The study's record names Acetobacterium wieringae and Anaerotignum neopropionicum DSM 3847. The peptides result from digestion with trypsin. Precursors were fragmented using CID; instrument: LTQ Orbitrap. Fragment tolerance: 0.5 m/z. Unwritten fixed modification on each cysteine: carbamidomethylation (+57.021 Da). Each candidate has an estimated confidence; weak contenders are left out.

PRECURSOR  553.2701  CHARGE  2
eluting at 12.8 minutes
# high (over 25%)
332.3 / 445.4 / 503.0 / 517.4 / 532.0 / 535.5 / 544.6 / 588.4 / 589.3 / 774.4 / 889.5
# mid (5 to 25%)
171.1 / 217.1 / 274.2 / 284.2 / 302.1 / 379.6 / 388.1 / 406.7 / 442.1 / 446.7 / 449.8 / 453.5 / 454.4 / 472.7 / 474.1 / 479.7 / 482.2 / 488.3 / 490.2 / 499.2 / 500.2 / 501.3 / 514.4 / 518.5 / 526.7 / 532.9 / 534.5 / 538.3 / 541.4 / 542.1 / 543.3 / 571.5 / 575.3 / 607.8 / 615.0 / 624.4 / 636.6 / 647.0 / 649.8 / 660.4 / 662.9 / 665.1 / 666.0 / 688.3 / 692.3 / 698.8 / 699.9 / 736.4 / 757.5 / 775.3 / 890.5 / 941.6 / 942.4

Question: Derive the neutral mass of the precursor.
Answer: 1104.526 Da, found by subtracting 1.00728 from the m/z and multiplying the difference by 2.

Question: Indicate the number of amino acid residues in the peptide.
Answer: Peptide length = 10 residues.

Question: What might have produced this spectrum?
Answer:
1. TDDWAANGKK (confident)

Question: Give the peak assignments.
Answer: 217.1: b2; 332.3: y3; 445.4: y8 2+; 490.2: a4; 503.0: y9 2+; 517.4: y5; 544.6: p-H2O 2+; 588.4: y6; 660.4: b6; 774.4: y7 or b7; 889.5: y8; 890.5: y8 iso1

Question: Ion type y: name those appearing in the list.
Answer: y3, y5, y6, y8 and y9.

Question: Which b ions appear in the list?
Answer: b2 and b6.

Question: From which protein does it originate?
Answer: Pyruvate:ferredoxin oxidoreductase (nifJ_3, A0A136WEC6, Anaerotignum neopropionicum), residues 40 to 49.

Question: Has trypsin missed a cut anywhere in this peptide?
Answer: 1 missed, following K9.